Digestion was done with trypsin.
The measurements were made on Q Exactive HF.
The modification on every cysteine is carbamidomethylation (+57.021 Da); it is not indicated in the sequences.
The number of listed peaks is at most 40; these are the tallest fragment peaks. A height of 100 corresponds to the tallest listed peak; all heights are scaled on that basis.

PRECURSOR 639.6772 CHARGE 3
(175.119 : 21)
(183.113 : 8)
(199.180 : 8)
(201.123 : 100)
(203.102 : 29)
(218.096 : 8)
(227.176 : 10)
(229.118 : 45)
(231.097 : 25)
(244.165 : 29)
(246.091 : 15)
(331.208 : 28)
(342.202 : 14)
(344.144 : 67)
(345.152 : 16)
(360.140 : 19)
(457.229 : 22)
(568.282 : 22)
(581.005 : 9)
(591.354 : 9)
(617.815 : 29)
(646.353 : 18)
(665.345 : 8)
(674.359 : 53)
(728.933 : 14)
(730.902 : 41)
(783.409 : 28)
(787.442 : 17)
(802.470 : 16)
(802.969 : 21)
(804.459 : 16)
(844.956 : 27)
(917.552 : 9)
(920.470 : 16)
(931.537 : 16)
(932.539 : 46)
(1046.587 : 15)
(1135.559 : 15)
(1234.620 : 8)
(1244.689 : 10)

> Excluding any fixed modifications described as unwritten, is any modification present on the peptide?
No.

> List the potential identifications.
DLDLLLVNTHHSLDGVR (prob. 99%)

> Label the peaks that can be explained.
y1: 175.119
int LL-CO: 199.180
a2: 201.123
int LL: 227.176
b2: 229.118
y3: 331.208
int LDL: 342.202
b3: 344.144
b4: 457.229
y10++: 568.282
y11++: 617.815
y6: 646.353
y12++: 674.359
y13++: 730.902
y7: 783.409
y14++: 787.442
y15++: 844.956
y8: 920.470
y10: 1135.559
y11: 1234.620

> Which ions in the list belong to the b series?
b2, b3 and b4.

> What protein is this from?
UDP-glucuronosyltransferase (A0A7M7LM00), residues 240 to 256.

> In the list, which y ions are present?
y1, y3, y6, y7, y8, y10, y11, y12, y13, y14 and y15.

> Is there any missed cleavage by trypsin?
Missed sites: 0.